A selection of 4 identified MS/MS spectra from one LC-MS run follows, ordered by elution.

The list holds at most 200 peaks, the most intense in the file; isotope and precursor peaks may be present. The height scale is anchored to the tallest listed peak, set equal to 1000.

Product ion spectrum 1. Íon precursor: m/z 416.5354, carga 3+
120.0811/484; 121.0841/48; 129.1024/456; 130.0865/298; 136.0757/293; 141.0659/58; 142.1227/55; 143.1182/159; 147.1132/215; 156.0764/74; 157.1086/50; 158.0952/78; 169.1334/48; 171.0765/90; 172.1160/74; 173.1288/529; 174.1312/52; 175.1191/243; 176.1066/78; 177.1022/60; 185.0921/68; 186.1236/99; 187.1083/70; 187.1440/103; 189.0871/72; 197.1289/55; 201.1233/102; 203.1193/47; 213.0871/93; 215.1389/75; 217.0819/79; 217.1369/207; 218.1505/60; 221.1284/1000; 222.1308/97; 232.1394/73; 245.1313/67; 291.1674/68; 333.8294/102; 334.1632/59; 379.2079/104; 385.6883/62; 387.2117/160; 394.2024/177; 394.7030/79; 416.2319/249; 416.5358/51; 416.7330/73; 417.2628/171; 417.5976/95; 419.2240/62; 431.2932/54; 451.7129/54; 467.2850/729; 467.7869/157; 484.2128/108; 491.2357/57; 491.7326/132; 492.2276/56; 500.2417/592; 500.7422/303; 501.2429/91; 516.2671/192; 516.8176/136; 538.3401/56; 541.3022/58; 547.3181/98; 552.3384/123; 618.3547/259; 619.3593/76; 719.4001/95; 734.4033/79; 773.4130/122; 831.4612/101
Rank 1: TFPDRDHFGR - 99%
Modified residues: none | Molecular formula: C55H78N18O16 | Precursor mass error: +0.0 ppm | Order taken from the database: T1-F2, R5-D6
Matched peaks:
175.12 y1
232.14 y2
379.21 y3
516.27 y4
394.20 y6^2
451.71 y7^2
500.24 y8^2
333.83 y8^3
157.11 y1-H2O
158.10 y1-NH3
385.69 y6-NH3^2
491.24 y8-H2O^2
491.73 y8-NH3^2
221.13 a2
416.54 precursor^3
484.21 internal PDRD
120.08 imm. F
121.08 imm. F iso1
222.13 a2 iso1
334.16 y8^3 iso1
394.70 y6^2 iso1
500.74 y8^2 iso1
501.24 y8^2 iso2

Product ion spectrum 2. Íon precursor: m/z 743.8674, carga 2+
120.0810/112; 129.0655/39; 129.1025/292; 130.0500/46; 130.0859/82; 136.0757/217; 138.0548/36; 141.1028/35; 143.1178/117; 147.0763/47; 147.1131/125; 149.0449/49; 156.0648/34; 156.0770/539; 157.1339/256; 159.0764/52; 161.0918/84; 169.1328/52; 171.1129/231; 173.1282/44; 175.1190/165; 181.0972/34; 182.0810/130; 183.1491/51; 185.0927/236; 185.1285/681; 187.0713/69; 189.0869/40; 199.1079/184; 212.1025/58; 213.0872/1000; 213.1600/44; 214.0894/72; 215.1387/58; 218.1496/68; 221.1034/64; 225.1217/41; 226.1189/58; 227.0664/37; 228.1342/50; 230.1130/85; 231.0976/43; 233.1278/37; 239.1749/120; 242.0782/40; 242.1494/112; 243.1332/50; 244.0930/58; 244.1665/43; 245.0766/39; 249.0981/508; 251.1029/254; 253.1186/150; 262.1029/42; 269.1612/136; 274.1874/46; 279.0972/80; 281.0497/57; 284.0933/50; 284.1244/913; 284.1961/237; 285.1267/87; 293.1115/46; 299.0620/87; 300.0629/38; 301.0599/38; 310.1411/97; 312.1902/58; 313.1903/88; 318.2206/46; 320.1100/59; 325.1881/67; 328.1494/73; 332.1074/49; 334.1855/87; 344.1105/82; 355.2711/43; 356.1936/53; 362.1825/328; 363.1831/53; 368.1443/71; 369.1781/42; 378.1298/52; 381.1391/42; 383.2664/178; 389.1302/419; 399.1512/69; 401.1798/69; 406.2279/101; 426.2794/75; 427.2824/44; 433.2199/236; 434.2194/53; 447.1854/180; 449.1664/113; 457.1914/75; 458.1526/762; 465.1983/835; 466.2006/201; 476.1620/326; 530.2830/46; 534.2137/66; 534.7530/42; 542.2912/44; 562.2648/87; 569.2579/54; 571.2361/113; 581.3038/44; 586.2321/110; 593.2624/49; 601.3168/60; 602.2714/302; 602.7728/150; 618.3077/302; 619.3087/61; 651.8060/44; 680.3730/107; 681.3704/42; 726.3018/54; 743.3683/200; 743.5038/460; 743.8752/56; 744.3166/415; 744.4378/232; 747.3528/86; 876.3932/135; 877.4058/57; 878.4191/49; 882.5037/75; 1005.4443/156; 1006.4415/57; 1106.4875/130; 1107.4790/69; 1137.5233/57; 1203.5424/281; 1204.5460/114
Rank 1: LAVPTEEEPDSTAK - 99%
Modified residues: none | Molecular formula: C63H103N15O26 | Precursor mass error: +0.3 ppm | Order taken from the database: L1-A2, P9-D10, S11-T12
Matched peaks:
147.11 y1
218.15 y2
406.23 y4
618.31 y6
747.35 y7
876.39 y8
1005.44 y9
1106.49 y10
1203.54 y11
602.27 y11^2
651.81 y12^2
185.13 b2
284.20 b3
129.10 y1-H2O
130.09 y1-NH3
593.26 y11-H2O^2
157.13 a2
602.77 y11^2 iso1
619.31 y6 iso1
1006.44 y9 iso1
1204.55 y11 iso1

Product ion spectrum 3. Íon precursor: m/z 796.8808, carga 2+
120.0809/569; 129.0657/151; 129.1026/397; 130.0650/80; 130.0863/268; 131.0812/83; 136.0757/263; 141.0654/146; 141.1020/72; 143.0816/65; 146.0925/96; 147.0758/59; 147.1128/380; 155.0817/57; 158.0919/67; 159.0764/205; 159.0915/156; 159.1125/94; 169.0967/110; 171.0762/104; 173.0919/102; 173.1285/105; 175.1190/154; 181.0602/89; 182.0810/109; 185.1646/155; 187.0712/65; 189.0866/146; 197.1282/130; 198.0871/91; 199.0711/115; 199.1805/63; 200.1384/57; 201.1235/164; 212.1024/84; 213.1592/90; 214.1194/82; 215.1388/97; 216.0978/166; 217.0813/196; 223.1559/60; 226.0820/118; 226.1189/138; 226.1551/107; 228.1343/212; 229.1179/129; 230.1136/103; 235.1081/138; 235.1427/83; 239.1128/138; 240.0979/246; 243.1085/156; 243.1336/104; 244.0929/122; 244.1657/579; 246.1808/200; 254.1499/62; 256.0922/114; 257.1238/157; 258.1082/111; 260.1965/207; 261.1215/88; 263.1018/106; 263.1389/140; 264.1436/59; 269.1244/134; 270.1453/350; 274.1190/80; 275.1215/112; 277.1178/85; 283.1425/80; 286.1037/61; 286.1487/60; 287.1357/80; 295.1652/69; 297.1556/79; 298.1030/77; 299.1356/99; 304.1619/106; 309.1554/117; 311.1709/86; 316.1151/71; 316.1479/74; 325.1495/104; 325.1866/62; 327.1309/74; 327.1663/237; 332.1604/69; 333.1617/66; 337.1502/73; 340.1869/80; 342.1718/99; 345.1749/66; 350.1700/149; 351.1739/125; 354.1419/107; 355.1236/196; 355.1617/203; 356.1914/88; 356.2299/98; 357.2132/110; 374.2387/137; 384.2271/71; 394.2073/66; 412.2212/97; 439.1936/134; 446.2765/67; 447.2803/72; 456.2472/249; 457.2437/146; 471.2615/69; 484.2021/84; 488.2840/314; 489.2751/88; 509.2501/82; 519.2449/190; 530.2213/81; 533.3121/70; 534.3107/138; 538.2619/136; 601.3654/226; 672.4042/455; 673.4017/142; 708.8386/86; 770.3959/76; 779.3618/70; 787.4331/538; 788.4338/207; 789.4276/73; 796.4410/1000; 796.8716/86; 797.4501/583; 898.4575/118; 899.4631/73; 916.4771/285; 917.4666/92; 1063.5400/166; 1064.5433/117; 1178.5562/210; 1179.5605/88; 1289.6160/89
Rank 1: ASQQDFEN[Deamidated]ALNQVK - 99%
Modified residues: deamidation on N8 | Molecular formula: C67H105N19O26 | Precursor mass error: -0.5 ppm | Order taken from the database: A1-S2
Matched peaks:
147.11 y1
246.18 y2
374.24 y3
488.28 y4
601.37 y5
672.40 y6
787.43 y7
916.48 y8
1063.54 y9
1178.56 y10
159.08 b2
287.14 b3
530.22 b5
129.10 y1-H2O
130.09 y1-NH3
356.23 y3-H2O
357.21 y3-NH3
471.26 y4-NH3
770.40 y7-NH3
898.46 y8-H2O
1289.62 y11-NH3
708.84 y12-H2O^2
141.07 b2-H2O
269.12 b3-H2O
131.08 a2
298.10 internal EN[Deamidated]A-H2O
316.12 internal EN[Deamidated]A
356.19 internal LNQ
120.08 imm. F
673.40 y6 iso1
788.43 y7 iso1
899.46 y8-H2O iso1
1064.54 y9 iso1
1179.56 y10 iso1

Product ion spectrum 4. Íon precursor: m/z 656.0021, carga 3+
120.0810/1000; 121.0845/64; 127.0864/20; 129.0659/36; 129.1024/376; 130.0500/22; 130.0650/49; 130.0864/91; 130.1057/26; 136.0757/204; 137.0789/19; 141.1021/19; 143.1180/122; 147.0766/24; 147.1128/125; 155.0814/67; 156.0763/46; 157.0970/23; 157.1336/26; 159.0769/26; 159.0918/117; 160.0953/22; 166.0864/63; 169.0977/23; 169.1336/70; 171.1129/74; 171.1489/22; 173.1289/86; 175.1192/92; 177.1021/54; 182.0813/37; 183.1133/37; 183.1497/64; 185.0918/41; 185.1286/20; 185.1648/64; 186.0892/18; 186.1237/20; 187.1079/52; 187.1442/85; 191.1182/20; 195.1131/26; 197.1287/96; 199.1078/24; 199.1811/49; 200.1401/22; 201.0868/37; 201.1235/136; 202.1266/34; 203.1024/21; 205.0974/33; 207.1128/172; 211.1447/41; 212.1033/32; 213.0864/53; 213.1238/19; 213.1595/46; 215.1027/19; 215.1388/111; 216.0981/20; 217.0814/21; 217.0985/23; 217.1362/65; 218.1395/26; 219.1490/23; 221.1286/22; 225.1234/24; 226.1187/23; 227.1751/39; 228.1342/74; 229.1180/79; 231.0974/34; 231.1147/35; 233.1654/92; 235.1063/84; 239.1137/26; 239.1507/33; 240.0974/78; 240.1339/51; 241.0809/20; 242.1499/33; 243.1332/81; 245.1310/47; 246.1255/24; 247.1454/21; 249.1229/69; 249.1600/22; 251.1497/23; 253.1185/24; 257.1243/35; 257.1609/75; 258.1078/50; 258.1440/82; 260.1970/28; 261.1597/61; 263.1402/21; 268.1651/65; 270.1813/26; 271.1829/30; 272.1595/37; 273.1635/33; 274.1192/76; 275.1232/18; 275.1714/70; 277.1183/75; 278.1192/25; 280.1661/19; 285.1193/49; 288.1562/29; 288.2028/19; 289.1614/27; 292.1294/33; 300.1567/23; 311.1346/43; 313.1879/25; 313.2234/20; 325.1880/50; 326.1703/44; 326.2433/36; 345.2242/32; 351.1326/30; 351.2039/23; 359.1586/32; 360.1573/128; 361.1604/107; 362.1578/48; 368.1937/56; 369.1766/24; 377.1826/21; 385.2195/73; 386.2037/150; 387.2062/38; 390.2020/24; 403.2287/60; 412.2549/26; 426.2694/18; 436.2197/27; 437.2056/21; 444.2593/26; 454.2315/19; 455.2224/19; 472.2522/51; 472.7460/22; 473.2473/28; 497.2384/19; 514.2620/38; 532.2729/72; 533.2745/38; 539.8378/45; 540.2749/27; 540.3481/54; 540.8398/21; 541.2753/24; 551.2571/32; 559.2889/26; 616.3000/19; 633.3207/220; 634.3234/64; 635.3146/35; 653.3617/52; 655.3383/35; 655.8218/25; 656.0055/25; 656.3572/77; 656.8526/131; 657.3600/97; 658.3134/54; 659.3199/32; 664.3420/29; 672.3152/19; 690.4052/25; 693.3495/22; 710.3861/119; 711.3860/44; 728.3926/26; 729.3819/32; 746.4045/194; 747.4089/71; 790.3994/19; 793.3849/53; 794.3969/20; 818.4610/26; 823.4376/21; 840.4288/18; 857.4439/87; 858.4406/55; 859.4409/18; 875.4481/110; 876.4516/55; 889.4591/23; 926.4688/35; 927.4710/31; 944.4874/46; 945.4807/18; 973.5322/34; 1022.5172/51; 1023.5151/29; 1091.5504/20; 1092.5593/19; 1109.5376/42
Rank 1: KQEPGLGFSFELTEQQK - 99%
Modified residues: none | Molecular formula: C88H136N22O29 | Precursor mass error: +0.1 ppm | Order taken from the database: K1-Q2, P4-G5
Matched peaks:
147.11 y1
275.17 y2
403.23 y3
532.27 y4
633.32 y5
746.40 y6
875.45 y7
1022.52 y8
1109.54 y9
257.16 b2
386.20 b3
540.27 b5
653.36 b6
710.39 b7
857.44 b8
944.49 b9
472.75 b9^2
1091.55 b10
129.10 y1-H2O
130.09 y1-NH3
258.14 y2-NH3
385.22 y3-H2O
514.26 y4-H2O
616.30 y5-NH3
728.39 y6-H2O
729.38 y6-NH3
239.15 b2-H2O
240.13 b2-NH3
120.08 b2-H2O^2
368.19 b3-H2O
369.18 b3-NH3
185.09 b3-NH3^2
840.43 b8-NH3
926.47 b9-H2O
656.01 precursor^3
228.13 internal GLG
268.17 internal PGL
274.12 internal GFS-H2O
292.13 internal GFS
325.19 internal PGLG
359.16 internal TEQ
390.20 internal FEL
472.25 internal PGLGF
559.29 internal PGLGFS
275.12 internal GFS-H2O iso1
387.21 b3 iso1
533.27 y4 iso1
634.32 y5 iso1
711.39 b7 iso1
747.41 y6 iso1
858.44 b8 iso1
859.44 b8 iso2
876.45 y7 iso1
927.47 b9-H2O iso1
1023.52 y8 iso1
1092.56 b10 iso1

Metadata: Source organism: Mus musculus. Experimental condition: material: kidney mitochondrial membranes; genotype: Ndufs4 knockout (-/-); health: Leigh syndrome model; time: age 4-5 weeks. Cleaved with trypsin. Recorded with HCD fragmentation (instrument: Q Exactive HF).